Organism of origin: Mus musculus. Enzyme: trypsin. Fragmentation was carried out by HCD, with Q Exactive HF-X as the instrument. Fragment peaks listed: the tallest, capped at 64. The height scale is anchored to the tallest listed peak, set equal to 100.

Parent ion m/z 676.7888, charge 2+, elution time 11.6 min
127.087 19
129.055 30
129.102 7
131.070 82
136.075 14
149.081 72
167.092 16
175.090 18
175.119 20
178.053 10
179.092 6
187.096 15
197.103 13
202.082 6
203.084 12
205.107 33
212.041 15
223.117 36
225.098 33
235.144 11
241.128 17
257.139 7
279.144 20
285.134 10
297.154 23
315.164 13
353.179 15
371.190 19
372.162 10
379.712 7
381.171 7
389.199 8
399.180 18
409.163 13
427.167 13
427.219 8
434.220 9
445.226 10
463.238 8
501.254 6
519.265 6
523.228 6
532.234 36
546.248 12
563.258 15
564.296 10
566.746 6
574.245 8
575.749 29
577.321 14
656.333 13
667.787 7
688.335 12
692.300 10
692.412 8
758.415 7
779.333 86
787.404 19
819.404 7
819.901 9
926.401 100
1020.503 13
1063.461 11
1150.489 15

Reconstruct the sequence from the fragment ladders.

Given a precursor m/z of 676.7888 and a charge of 2+, the neutral mass equals 1351.563 Da.

y series | from C-terminus | start H2O + H+ (19.018):
y1 175.119: +156.101 = R
y3 434.220: +259.101 = possibly C(+57.02) + V, or M + Q (order not shown)
y4 563.258: +129.038 = E
y5 692.300: +129.042 = E
y6 779.333: +87.033 = S
y7 926.401: +147.068 = F
y8 1063.461: +137.060 = H
y9 1150.489: +87.028 = S
Final y -> MH+: 202.08 = possibly A + M, or T + T (order not shown)

We read the b series from the N-terminus, starting from a proton (1.007):
b2 203.084: +202.077 = possibly A + M, or D + S, or T + T (order not shown)
b(n) 574.245: +371.161 = a gap of unknown composition

Putting the steps together: <gap 202.077>SHFSEE<gap 259.101>R. This is not a full sequence.

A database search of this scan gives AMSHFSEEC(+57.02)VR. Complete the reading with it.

AM weighs 202.078, for the gap of 202.077.
C(+57.02)V weighs 259.099, for the gap of 259.101.
Calculated mass 1351.565 Da; observed 1351.563 Da.

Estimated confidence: firm
Ion assignments: 175.090 a_2, 175.119 y_1, 203.084 b_2, 409.163 b_4-H2O, 434.220 y_3, 523.228 y_8-H2O++, 532.234 y_8++, 546.248 a_5, 563.258 y_4, 566.746 y_9-H2O++, 574.245 b_5, 575.749 y_9++, 667.787 precursor-H2O++, 692.300 y_5, 779.333 y_6, 926.401 y_7, 1063.461 y_8, 1150.489 y_9